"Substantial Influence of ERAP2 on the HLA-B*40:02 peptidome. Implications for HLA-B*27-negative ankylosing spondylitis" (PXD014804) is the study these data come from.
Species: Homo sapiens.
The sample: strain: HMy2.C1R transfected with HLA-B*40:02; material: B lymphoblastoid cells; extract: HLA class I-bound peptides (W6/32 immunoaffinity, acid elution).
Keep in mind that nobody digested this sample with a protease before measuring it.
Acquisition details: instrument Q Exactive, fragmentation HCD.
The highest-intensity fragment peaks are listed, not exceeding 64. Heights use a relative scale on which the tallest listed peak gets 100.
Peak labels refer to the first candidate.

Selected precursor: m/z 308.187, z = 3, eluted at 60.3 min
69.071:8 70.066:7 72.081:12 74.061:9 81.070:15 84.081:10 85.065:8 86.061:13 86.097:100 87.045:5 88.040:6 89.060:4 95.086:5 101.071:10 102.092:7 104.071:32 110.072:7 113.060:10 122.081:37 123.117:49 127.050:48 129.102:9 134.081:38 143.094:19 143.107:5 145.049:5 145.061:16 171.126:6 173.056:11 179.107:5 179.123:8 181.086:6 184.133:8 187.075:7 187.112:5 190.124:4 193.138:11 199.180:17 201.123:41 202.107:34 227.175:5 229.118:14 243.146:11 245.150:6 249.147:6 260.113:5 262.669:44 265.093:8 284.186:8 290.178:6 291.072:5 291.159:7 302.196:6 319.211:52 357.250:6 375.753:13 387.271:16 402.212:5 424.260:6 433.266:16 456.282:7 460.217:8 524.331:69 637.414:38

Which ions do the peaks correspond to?
* 387.271 = y3 +RVL
* 524.331 = y4 +H
* 262.669 = y4++
* 637.414 = y5 +L
* 319.211 = y5++
* 375.753 = y6++ +I
* 433.266 = y7++ +D
* 173.056 = b2 +GD
* 424.260 = y7-H2O++
* 145.061 = a2
* 72.081 = imm. V
* 86.097 = imm. L/I
* 88.040 = imm. D
* 110.072 = imm. H

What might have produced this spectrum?
GDILHRVL, 0.99

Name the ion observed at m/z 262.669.
Assignment for m/z 262.669: y4++, i.e. the last 4 residues (HRVL), charge 2+.